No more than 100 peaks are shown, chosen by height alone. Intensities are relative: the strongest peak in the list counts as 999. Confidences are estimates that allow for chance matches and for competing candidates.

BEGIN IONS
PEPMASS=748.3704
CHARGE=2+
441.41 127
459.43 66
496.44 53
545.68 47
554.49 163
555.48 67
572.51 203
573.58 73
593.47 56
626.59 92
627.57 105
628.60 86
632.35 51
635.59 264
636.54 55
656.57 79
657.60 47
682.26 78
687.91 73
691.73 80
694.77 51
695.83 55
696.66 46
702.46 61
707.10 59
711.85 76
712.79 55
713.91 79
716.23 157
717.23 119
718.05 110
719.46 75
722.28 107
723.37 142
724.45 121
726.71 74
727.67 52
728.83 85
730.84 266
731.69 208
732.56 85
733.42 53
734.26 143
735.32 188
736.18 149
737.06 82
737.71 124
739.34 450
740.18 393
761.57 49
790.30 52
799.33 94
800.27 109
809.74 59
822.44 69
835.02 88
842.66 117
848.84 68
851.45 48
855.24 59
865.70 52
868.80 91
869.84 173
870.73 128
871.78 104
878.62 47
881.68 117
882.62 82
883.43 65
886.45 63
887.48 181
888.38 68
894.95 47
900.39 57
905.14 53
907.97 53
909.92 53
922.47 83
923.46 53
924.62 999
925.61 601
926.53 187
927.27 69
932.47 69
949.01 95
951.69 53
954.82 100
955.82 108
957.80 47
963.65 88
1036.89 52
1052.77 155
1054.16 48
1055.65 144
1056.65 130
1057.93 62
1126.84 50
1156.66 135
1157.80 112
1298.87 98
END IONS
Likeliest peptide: LILTMPASM[+15.9949]SMER (70%); or LILTMPASMSM[+15.9949]ER (25%)
Observed mass: 1494.726 Da
Ions assigned under the best match: 924.62 is y8 | 925.61 is y8 isotope | 739.34 is parent-18(2+) | 635.59 is y11(2+) | 572.51 is b5 | 554.49 is b5-18 | 1055.65 is y9 | 1156.66 is y10 | 441.41 is b4 | 1157.80 is y10 isotope | 573.58 is b5 isotope | 555.48 is b5-18 isotope

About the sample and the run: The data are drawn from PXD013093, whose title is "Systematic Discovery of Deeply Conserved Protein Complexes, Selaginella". The biological source of the sample is Selaginella moellendorffii. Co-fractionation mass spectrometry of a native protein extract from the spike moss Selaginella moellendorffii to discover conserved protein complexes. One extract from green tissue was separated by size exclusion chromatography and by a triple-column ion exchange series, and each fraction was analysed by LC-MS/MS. Sample details: run type: fraction series; material: green tissue; extract: native protein extract, size exclusion chromatography; fraction: SEC fraction 23. The protease here was trypsin. Recorded on Orbitrap Fusion Lumos. Fragment masses are of low resolution, good to about 0.5 m/z.